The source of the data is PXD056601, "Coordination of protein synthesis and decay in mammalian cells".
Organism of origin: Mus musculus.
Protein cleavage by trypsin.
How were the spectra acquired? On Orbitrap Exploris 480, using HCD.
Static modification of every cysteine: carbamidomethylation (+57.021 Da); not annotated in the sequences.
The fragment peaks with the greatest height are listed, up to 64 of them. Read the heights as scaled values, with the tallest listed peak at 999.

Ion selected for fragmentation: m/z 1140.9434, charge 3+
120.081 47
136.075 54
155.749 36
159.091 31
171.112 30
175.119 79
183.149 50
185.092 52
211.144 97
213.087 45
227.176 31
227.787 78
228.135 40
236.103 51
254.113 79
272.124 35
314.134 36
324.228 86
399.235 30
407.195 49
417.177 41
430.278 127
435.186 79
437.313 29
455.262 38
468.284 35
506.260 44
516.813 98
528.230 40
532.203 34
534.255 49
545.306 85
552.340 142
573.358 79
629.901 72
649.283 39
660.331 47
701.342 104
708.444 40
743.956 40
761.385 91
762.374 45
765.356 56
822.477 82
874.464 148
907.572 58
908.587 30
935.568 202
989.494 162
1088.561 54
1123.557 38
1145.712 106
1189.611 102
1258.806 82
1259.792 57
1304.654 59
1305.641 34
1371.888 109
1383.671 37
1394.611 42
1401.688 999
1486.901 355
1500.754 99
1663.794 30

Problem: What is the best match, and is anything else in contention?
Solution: LERPLVNLPLLLDPSSYVPDTVDLTDDALAR - 99%

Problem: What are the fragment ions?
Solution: 175.12 is y1 +R | 430.28 is y4 +ALA | 545.31 is y5 +D | 660.33 is y6 +D | 761.39 is y7 +T | 874.46 is y8 +L | 989.49 is y9 +D | 1088.56 is y10 +V | 1189.61 is y11 +T | 1304.65 is y12 +D | 1401.69 is y13 +P | 701.34 is y13^2+ | 1500.75 is y14 +V | 1663.79 is y15 +Y | 399.24 is b3 +LER | 708.44 is b6 +PLV | 822.48 is b7 +N | 935.57 is b8 +L | 468.28 is b8^2+ | 516.81 is b9^2+ +P | 1145.71 is b10 +L | 573.36 is b10^2+ | 1258.81 is b11 +L | 629.90 is b11^2+ | 1371.89 is b12 +L | 1486.90 is b13 +D | 743.96 is b13^2+ | 1383.67 is y13-18 | 907.57 is a8 | 183.15 is int PL-28 | 185.09 is int PS | 211.14 is int PL | 213.09 is int DP | 227.18 is int LL | 228.14 is int NL | 254.11 is int PSS-18 | 272.12 is int PSS | 314.13 is int PDT | 324.23 is int LPL | 435.19 is int PSSY | 437.31 is int LPLL | 528.23 is int PDTVD | 534.26 is int PSSYV | 552.34 is int PLLLD | 136.08 is imm. Y

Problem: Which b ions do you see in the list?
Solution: b3, b6, b7, b8, b9, b10, b11, b12 and b13.

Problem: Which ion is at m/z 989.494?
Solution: The peak at m/z 989.494 belongs to y9, i.e. the last 9 residues (DLTDDALAR), charge 1+.